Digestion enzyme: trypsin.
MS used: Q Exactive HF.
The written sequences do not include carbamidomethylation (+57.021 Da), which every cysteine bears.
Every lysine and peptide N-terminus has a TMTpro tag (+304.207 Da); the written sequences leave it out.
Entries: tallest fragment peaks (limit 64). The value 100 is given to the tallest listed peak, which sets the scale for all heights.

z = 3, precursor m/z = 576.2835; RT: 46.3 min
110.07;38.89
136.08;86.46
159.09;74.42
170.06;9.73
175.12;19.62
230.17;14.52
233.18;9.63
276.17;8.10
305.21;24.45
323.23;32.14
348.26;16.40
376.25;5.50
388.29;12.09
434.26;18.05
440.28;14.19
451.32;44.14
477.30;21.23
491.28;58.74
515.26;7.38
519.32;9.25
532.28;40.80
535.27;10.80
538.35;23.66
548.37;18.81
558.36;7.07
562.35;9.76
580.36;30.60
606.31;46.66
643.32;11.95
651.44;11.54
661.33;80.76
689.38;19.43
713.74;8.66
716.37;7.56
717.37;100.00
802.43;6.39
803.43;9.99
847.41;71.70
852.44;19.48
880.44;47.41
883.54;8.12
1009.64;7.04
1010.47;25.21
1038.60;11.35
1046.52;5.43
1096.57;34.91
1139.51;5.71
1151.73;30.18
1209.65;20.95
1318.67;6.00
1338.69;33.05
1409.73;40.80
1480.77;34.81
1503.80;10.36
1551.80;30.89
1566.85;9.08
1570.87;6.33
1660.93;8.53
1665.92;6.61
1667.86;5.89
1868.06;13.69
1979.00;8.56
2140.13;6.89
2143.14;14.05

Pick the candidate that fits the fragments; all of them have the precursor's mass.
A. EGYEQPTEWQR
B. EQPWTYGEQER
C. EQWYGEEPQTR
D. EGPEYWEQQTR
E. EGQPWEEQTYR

Result: D, EGPEYWEQQTR. Totals of matched b and y ions: 3 for A, 2 for B, 3 for C, 11 for D and 3 for E.

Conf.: 99%
Assignments: 175.12 [y1+] | 276.17 [y2+] | 532.28 [y4+] | 661.33 [y5+] | 847.41 [y6+] | 1010.47 [y7+] | 1139.51 [y8+] | 434.26 [b1+] | 491.28 [b2+] | 717.37 [b4+] | 880.44 [b5+] | 515.26 [y4-NH3+] | 643.32 [y5-H2O+] | 689.38 [a4+] | 852.44 [a5+] | 136.08 [Imm-Y] | 159.09 [Imm-W] | 305.21 [whole tag]